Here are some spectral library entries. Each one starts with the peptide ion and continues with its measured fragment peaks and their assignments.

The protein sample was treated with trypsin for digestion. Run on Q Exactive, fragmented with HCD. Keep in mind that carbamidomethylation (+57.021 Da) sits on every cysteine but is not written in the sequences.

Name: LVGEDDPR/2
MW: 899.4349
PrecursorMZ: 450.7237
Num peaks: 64
101.0713 24
102.0557 42 immonium E
110.0719 175
129.0662 25
129.1027 84
130.0868 49
133.0611 72
133.0862 90
136.0758 44
141.0661 36
145.0969 23
147.1133 68
156.0771 122
159.0767 34 internal GE-CO
166.0530 39
173.0922 23
175.1194 137 y1
185.1653 500 a2
186.1244 33
187.0720 46 internal GE
197.1289 71
201.1237 142
204.1353 26
213.1600 109 b2
214.0822 23
223.1075 38
225.1247 23
226.1189 27
226.1552 27
229.1182 69
239.1493 144
240.1343 23
244.1661 185
246.1567 40
251.1030 56
255.1451 36 y2-NH3
267.1104 30
272.1723 999 y2
288.0655 23
302.6840 33
305.1537 55
306.0750 26
317.1936 97
323.1718 36
337.7031 24
338.2035 70
394.2101 44
417.1251 25 internal GEDD
424.6839 37
427.7503 88
441.2607 28
457.2905 24
477.2505 25
502.3148 41
503.3166 52
541.2437 50
603.3607 34
604.3639 57
609.2982 85
662.3192 149
673.2969 77
675.4078 48
688.2908 383 y6
787.3599 77 y7
Assignment confidence: 0.95